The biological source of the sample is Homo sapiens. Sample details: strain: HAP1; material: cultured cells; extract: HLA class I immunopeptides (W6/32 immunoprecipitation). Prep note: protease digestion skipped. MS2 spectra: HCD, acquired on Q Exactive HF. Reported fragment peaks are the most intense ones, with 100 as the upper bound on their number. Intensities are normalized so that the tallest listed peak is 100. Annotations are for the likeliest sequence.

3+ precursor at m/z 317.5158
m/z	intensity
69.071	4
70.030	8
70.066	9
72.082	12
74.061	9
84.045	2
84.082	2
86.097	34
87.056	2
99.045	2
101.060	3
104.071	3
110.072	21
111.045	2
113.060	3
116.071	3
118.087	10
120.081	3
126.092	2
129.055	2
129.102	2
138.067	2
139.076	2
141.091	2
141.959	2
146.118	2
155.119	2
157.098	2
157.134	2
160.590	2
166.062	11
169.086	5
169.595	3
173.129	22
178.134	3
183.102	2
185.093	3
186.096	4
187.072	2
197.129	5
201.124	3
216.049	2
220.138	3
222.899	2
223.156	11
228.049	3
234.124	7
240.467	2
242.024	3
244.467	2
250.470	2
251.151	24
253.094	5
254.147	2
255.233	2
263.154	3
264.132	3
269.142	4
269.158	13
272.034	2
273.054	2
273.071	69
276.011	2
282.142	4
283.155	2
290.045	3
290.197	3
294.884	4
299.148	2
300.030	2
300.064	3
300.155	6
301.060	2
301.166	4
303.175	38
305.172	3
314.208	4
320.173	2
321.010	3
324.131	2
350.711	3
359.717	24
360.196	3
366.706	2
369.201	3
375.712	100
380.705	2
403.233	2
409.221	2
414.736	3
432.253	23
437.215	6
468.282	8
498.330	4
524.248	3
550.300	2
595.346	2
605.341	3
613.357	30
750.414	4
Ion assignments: 70.066: immonium P, 72.082: immonium V, 74.061: immonium T, 86.097: immonium L/I, 110.072: immonium H, 118.087: y1, 173.129: a2, 201.124: b2, 314.208: b3, 366.706: b7++, 375.712: y7++, 432.253: y8++, 550.300: y5, 750.414: y7
Peptide candidates:
1. SLLSPHPTV | 0.80